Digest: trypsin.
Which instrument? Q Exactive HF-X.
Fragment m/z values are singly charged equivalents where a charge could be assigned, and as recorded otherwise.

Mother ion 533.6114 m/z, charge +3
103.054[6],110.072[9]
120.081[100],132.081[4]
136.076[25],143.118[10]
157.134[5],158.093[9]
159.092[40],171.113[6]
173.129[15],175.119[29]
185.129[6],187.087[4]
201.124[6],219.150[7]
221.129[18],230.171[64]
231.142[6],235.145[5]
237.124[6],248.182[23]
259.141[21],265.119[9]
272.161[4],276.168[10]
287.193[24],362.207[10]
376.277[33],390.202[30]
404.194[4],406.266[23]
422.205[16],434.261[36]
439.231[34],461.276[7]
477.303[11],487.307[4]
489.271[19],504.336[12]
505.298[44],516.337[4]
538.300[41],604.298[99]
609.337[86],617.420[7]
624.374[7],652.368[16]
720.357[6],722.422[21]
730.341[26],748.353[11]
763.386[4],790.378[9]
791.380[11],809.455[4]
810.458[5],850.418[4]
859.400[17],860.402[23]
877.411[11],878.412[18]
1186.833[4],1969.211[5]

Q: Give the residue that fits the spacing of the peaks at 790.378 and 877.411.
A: The difference is 87.033, which corresponds to serine (S), residue mass 87.032.

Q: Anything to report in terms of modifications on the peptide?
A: Yes, this peptide has a TMT 6/10/11-plex tag on the N-terminus and carbamidomethylation on C1.

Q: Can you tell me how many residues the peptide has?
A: It has 11 residues.

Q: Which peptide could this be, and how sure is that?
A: (tmt)-C(cam)VDWSIAVYTR (99%)

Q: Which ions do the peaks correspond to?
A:
175.119,y_1
276.168,y_2
439.231,y_3
538.300,y_4
609.337,y_5
722.422,y_6
809.455,y_7
390.202,b_1
489.271,b_2
604.298,b_3
790.378,b_4
877.411,b_5
158.093,y_1-NH3
259.141,y_2-NH3
422.205,y_3-NH3
859.400,b_5-H2O
362.207,a_1
461.276,a_2
143.118,int AV-CO
157.134,int IA-CO
171.113,int AV
173.129,int SI-CO
185.129,int IA
201.124,int SI
237.124,int YT-CO
265.119,int YT
272.161,int SIA
136.076,immonium Y
159.092,immonium W
230.171,tag ion

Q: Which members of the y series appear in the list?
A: y1, y2, y3, y4, y5, y6 and y7.

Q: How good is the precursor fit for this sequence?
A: Compared with the calculated m/z (533.6115), the error amounts to -0.1 ppm.

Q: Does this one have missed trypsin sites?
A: No missed cleavages.

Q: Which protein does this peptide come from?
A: Staphylococcal nuclease domain-containing protein 1 (SND1, Q7KZF4), residues 296 to 306.